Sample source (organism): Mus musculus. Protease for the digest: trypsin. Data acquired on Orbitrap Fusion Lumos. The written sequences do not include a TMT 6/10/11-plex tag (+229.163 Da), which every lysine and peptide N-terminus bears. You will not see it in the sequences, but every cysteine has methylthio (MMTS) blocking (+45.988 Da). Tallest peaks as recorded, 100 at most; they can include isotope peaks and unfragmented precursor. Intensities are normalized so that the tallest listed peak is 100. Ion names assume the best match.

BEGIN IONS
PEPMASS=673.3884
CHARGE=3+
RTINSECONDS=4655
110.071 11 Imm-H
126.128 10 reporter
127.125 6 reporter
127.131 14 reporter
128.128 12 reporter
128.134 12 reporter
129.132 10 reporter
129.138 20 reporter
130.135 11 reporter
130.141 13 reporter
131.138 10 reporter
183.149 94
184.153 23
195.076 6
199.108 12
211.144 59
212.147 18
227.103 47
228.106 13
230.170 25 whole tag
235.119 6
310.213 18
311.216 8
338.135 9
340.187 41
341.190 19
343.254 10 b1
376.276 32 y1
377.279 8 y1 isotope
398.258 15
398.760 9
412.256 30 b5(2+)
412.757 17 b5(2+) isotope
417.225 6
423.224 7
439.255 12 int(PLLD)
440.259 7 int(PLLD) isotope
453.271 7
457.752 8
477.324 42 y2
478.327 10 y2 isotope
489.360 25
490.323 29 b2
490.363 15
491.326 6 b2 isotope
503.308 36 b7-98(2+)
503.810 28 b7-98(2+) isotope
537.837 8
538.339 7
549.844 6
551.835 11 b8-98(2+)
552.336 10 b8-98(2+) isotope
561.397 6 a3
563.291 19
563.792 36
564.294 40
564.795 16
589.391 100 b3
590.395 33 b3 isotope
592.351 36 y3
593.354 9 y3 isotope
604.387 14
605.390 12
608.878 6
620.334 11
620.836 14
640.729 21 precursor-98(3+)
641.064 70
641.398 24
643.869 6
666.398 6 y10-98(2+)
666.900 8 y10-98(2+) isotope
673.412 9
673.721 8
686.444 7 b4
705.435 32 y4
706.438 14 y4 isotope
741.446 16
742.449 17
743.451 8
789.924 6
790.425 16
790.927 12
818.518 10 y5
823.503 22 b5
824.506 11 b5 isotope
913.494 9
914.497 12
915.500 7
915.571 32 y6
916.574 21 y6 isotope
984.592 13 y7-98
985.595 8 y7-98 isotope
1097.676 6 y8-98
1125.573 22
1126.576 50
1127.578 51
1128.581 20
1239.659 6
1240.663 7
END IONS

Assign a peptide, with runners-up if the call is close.
* IFVPHIS[Phospho]PLLDTK (confidence 0.99)

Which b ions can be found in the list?
b1, b2, b3, b4 and b5.

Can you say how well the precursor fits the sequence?
The theoretical value, m/z 673.3879, yields a relative error of +0.7 ppm.

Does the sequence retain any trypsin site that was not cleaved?
Count: 0.